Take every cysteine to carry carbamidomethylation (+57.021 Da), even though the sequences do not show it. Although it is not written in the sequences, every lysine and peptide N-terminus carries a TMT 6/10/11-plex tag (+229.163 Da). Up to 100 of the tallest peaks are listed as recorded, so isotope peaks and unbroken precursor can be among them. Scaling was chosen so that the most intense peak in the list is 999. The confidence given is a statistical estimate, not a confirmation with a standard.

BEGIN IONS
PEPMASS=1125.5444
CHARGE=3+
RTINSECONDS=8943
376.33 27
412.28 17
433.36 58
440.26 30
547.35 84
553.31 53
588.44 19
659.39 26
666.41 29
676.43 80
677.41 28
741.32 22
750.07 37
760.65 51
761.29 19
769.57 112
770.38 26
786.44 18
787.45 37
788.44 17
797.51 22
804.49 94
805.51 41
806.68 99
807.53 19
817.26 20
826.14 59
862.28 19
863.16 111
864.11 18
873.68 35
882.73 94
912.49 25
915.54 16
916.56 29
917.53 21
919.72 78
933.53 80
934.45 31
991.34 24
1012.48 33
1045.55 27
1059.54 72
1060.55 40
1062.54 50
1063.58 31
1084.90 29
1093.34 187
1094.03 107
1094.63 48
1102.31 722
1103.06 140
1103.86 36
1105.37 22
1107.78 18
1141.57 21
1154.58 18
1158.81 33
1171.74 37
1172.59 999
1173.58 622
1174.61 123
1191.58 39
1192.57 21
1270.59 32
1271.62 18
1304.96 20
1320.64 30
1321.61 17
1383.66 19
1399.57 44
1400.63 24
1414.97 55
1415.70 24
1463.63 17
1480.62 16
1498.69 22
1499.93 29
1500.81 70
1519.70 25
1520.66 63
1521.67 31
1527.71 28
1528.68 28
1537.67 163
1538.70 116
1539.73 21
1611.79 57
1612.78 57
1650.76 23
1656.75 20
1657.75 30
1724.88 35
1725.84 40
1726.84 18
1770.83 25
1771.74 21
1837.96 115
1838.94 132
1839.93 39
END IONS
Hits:
* TFFGDDFIPNDILIGCEEEEQENGK	0.99
PTMs: only the fixed ones; Molecular formula: C143[13C]8H226N32[15N]2O51S; Precursor error: +1.4 ppm; Matched intensity: 70%; Bonds covered: 16 of 24; From protein: DNA mismatch repair protein Msh6 (MSH6, P52701); Location: 1102-1126; Observed mass: 3373.611 Da; Residues whose order the peaks leave open: T1-D6, P9-D11, G15-C16
Fragment annotation: 376.33 y1 | 433.36 y2 | 547.35 y3 | 659.39 y4-NH3 | 676.43 y4 | 677.41 y4 13C | 769.57 y11(2+) | 787.45 y5-NH3 | 788.44 y5-NH3 13C | 804.49 y5 | 805.51 y5 13C | 806.68 b12(2+) | 826.14 y12(2+) | 863.16 b13(2+) | 882.73 y13(2+) | 912.49 b6 | 916.56 y6-NH3 | 917.53 y6-NH3 13C | 933.53 y6 | 934.45 y6 13C | 1045.55 y7-NH3 | 1059.54 b7 | 1060.55 b7 13C | 1062.54 y7 | 1063.58 y7 13C | 1102.31 y17(2+) | 1158.81 y18(2+) | 1172.59 b8 | 1173.58 b8 13C | 1191.58 y8 | 1192.57 y8 13C | 1320.64 y9 | 1321.61 y9 13C | 1498.69 b11 | 1519.70 y11-H2O | 1520.66 y11-NH3 | 1521.67 y11-NH3 13C | 1537.67 y11 | 1538.70 y11 13C | 1611.79 b12 | 1612.78 b12 13C | 1650.76 y12 | 1724.88 b13 | 1725.84 b13 13C | 1837.96 b14 | 1838.94 b14 13C

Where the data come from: Species: Homo sapiens. The sample: fraction: 2. Enzymatic digestion was performed using trypsin. Mass spectrometer Orbitrap Fusion Lumos, fragmentation CID. Fragment masses are of low resolution, good to about 0.5 m/z.